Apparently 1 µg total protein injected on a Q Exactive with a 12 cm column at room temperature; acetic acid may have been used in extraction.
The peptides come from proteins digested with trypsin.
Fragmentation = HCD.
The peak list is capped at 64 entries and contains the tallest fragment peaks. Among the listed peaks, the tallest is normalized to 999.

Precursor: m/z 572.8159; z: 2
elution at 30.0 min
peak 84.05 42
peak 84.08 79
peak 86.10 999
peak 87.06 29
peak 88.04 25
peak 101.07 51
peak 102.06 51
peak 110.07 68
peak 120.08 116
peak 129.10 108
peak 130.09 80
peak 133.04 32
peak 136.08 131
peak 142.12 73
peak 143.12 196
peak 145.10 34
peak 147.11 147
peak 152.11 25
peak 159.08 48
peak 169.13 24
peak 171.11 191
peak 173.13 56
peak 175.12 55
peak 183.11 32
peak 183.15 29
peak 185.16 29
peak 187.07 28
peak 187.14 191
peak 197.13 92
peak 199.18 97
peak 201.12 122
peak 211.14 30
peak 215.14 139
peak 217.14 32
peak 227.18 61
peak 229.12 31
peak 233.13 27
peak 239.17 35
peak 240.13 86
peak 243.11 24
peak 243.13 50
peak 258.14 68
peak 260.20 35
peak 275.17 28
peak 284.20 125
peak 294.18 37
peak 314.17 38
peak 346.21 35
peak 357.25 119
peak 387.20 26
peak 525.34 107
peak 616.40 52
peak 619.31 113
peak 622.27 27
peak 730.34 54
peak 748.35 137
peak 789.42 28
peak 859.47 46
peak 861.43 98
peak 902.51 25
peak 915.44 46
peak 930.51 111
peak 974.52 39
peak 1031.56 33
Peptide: GILLEGTDAQK (99%)
Chemical formula: C49H85N13O18 | Monoisotopic mass: 1143.6136 Da | Intensity explained: 56% | Backbone bonds with an ion: 7 of 10 | Neutral mass: 1143.617 Da
Assignments: 84.05 -> imm. E-H2O | 84.08 -> imm. K-NH3 | 86.10 -> imm. L/I | 88.04 -> imm. D | 101.07 -> imm. Q | 102.06 -> imm. E | 129.10 -> y1-H2O | 130.09 -> y1-NH3 | 143.12 -> a2 | 147.11 -> y1 | 159.08 -> internal GT | 171.11 -> b2 | 187.07 -> internal EG | 199.18 -> internal IL-CO | 227.18 -> internal IL | 243.13 -> internal LE | 258.14 -> y2-NH3 | 275.17 -> y2 | 284.20 -> b3 | 346.21 -> y3 | 619.31 -> y6 | 730.34 -> y7-H2O | 748.35 -> y7 | 861.43 -> y8 | 974.52 -> y9
Likely co-fragmented peptide: LTAGNYPAPLK (2+, m/z 572.82): 215.14 -> b2 | 260.20 -> y2 | 357.25 -> y3 | 525.34 -> y5 | 859.47 -> y8 | 930.51 -> y9